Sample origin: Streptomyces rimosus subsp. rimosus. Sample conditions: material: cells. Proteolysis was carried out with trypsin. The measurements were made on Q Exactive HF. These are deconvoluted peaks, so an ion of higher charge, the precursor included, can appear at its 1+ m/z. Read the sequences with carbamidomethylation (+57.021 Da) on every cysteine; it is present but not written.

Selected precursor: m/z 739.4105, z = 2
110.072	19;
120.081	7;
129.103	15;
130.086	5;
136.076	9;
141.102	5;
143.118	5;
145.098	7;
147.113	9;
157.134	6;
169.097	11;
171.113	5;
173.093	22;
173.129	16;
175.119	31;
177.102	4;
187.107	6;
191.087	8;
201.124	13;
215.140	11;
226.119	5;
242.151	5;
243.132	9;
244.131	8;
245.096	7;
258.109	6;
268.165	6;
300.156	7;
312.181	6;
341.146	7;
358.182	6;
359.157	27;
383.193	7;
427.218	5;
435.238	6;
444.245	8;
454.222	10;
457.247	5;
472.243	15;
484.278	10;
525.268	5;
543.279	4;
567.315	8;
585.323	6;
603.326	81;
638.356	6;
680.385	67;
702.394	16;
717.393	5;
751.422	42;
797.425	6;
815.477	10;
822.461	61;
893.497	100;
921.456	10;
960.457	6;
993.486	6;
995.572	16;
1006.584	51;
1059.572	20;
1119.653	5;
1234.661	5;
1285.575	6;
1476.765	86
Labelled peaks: 175.119 y_1+ +R, 312.181 y_2+ +H, 680.385 y_6+, 751.422 y_7+ +A, 822.461 y_8+ +A, 893.497 y_9+ +A, 1006.584 y_10+ +L, 173.093 b_2+ +TA, 244.131 b_3+ +A, 359.157 b_4+ +D, 472.243 b_5+ +L, 585.323 b_6+ +L, 226.119 b_3-H2O+, 341.146 b_4-H2O+, 567.315 b_6-H2O+, 638.356 b_7-H2O+, 145.098 a_2+, 444.245 a_5+, 141.102 AP-CO internal, 169.097 AP internal, 173.129 TV-CO internal, 201.124 TV internal, 258.109 AAD internal, 300.156 ADL internal, 110.072 immonium H
Potential peptides:
1. TAADLLAAAPATVHR [0.99]
PTMs: none
Molecular formula: C64H108N20O20
Explained intensity: 55%
Cleavages seen: 10 of 14
Species: Streptomyces rimosus
Measured neutral mass: 1476.806 Da
Order taken from the database: T1-A2, P10-V13